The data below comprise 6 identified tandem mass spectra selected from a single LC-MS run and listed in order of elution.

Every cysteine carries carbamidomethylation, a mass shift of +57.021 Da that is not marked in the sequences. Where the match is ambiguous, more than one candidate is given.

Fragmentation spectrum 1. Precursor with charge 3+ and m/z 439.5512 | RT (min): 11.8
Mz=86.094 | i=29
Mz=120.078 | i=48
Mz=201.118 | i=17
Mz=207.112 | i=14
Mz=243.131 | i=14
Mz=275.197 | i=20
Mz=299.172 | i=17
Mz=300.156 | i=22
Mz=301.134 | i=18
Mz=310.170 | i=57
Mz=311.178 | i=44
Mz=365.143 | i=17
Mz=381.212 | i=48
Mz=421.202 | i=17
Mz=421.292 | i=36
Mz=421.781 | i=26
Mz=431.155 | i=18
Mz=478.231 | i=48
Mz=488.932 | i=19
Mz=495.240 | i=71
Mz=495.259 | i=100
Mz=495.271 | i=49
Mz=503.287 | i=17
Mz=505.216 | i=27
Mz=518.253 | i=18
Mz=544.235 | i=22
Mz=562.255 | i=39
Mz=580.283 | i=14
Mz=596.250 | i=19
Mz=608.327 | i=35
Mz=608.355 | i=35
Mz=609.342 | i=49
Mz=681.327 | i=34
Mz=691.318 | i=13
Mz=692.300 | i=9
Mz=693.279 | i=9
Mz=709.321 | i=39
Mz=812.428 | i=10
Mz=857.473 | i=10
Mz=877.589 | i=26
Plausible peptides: {"FDLEGFLNAYK": "95%"}
PTMs: none; Calculated monoisotopic mass: 1315.6449 Da; Bond coverage: 6 of 10
Fragment ions:
y4 495.259
y2 310.170
Imm-F 120.078
y3 381.212
y4-NH3 478.231
b6 709.321
b5 562.255
a6 681.327
Imm-L/I 86.094
int. LEG 300.156
b5-H2O 544.235
int. LNA 299.172
b6-H2O 691.318
y7 812.428

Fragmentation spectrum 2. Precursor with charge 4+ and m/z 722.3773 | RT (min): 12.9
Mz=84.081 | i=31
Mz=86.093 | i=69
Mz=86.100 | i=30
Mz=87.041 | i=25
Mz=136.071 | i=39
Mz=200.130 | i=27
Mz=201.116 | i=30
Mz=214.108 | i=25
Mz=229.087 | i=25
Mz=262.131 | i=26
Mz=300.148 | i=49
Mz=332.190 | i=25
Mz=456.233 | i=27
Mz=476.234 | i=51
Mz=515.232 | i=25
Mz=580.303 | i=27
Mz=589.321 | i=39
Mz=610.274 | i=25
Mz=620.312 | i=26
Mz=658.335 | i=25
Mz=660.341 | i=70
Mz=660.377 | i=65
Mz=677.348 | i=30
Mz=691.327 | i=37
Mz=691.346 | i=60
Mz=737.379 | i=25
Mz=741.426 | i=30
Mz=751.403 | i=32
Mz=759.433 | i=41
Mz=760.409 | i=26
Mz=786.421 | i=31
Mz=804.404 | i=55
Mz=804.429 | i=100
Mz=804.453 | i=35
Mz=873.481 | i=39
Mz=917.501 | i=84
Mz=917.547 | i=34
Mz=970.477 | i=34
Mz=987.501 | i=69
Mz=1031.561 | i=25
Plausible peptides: {"KTQFDALIGNANNLVSNVNNVALDVDK": "90%"}
PTMs: none; Calculated monoisotopic mass: 2885.4883 Da; Bond coverage: 10 of 26
Fragment ions:
b7 804.429
b8 917.501
y9 987.501
b6 691.346
y4 476.234
y7 759.433
y5 589.321
y8 873.481
y9-NH3 970.477
b7-H2O 786.421
Imm-K-NH3 84.081
y7-H2O 741.426
b11(2+) 580.303
b5 620.312

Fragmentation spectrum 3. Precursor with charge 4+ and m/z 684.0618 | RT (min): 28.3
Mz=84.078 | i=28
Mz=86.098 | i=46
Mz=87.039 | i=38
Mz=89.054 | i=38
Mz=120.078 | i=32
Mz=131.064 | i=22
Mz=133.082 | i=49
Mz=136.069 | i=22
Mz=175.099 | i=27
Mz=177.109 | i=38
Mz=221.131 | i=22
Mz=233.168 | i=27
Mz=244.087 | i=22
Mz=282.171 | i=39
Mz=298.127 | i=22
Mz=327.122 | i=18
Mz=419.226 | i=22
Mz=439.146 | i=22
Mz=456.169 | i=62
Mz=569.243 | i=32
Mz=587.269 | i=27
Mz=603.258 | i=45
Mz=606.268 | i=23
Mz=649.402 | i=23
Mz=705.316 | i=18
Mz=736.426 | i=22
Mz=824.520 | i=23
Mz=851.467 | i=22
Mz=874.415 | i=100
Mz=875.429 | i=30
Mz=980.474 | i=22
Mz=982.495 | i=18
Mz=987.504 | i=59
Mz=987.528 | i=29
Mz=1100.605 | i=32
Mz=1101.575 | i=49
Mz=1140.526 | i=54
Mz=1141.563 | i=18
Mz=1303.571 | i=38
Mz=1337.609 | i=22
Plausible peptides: {"ETNEIQSCLNQIYCEDSLEFLK": "90%"}
PTMs: only the fixed ones; Calculated monoisotopic mass: 2732.2309 Da; Bond coverage: 6 of 21
Fragment ions:
b4-H2O 456.169
y9 1140.526
Imm-L/I 86.098
y10 1303.571
Imm-F 120.078
b5 587.269
y5 649.402
y6 736.426
y7 851.467

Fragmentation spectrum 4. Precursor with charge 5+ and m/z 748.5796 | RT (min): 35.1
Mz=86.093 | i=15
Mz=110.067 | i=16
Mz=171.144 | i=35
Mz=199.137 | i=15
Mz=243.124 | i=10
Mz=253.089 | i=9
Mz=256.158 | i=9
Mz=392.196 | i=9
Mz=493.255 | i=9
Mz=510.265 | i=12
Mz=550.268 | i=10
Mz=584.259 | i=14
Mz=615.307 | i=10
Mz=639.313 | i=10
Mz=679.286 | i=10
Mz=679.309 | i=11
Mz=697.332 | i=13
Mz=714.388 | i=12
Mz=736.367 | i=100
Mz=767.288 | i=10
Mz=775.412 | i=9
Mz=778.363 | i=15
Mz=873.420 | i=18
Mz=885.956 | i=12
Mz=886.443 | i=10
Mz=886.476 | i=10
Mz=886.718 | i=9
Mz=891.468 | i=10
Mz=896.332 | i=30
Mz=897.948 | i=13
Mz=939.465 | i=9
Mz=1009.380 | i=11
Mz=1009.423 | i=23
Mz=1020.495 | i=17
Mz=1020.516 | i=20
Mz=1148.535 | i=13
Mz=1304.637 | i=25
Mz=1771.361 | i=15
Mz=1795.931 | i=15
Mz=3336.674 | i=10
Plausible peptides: {"VVGFGANHLIEAIELEDHPFFVGVQFHPEFTSR": "90%"}
PTMs: none; Calculated monoisotopic mass: 3737.8631 Da; Bond coverage: 9 of 32; Source protein: CTP synthase (pyrG, Q9ZM99); Taxon: Helicobacter pylori
Fragment ions:
y6 736.367
y11 1304.637
y7 873.420
y8 1020.495
y15(2+) 897.948
y9 1148.535
y4 510.265
y10-H2O(2+) 615.307
y5 639.313
y29 3336.674
int. PFF 392.196

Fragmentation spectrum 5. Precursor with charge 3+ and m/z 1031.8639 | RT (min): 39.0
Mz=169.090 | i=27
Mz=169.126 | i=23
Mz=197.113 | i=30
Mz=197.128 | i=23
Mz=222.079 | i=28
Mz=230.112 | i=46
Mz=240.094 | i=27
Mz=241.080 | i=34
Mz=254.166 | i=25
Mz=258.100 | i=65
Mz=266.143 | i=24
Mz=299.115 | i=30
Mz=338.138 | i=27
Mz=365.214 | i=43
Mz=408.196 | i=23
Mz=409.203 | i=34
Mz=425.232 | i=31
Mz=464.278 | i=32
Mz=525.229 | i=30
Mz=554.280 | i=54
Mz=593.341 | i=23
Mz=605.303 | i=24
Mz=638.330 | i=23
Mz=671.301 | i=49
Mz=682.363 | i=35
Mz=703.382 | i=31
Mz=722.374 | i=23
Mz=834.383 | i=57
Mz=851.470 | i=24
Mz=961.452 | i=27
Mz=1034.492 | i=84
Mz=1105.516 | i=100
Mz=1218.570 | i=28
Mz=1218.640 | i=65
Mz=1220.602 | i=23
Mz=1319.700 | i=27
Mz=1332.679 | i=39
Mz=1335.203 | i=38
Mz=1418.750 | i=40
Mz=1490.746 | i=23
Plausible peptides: {"QEPAPVVEEKPAIESGTIIASIYFDFDK": "90%"}
PTMs: none; Calculated monoisotopic mass: 3092.5594 Da; Bond coverage: 8 of 27
Fragment ions:
y9 1105.516
y8 1034.492
y6 834.383
b10(2+) 554.280
y5 671.301
a2 230.112
int. PAPV 365.214
y26(2+) 1418.750
b2-NH3 241.080
y3 409.203
b7-H2O 703.382
b9-H2O 961.452
b2-H2O 240.094
b3-NH3 338.138
b6-NH3 605.303
int. PV 197.128
b12(2+) 638.330

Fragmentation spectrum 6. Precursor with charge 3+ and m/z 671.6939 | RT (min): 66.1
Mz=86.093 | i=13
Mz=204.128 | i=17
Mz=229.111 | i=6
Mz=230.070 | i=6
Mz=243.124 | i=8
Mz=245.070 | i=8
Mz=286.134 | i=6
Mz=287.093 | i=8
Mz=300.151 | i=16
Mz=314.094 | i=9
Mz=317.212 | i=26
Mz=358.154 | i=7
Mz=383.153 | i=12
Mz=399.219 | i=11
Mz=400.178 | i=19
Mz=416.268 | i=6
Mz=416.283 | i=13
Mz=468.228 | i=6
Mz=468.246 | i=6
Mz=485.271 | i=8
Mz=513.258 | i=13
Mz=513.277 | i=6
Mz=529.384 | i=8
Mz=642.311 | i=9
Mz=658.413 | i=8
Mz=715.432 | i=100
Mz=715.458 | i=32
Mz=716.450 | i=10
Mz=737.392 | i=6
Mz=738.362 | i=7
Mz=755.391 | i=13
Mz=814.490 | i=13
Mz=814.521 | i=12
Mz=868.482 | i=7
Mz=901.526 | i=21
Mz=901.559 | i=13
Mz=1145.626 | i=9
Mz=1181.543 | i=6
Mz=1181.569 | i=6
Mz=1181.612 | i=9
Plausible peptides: {"INDGILELDESVGELVLGK": "99%"}
PTMs: none; Calculated monoisotopic mass: 2012.0678 Da; Bond coverage: 10 of 18; Source protein: Phenylalanine--tRNA ligase beta subunit (pheT, P56145); Taxon: Helicobacter pylori
Fragment ions:
y7 715.432
y3 317.212
y9 901.526
b4 400.178
int. GEL 300.151
Imm-L/I 86.093
y8 814.490
y4 416.283
b7 755.391
b5 513.258
b4-NH3 383.153
int. DGIL 399.219
y11 1145.626
y6 658.413
a5 485.271
b8 868.482
b7-NH3 738.362
b11-H2O 1181.569
b7-H2O 737.392

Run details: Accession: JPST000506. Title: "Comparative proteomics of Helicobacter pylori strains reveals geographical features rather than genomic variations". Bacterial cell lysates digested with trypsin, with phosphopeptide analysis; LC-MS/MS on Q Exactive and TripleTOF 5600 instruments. The sample: organism: Helicobacter pylori. Proteins were subjected to digestion with trypsin.